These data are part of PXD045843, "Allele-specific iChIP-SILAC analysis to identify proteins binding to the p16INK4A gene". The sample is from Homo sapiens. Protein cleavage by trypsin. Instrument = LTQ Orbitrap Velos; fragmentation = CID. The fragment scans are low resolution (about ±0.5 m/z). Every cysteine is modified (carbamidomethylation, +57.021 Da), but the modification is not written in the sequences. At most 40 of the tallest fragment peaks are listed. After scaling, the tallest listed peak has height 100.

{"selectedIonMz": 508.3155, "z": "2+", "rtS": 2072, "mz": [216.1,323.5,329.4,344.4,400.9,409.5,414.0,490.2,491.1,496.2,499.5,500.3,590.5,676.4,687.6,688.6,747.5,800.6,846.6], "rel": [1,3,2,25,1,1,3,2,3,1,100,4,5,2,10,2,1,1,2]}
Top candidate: QSLPPGLAVK[Label:13C(6)] - 80%
Precursor neutral mass: 1014.616 Da
Fragment assignments:
precursor-H2O++ 499.5
y7++ 344.4
y7 687.6
y6 590.5
y3 323.5
b7-NH3 676.4
b3 329.4
y7 M+1 688.6
b9-NH3 846.6
b8-NH3 747.5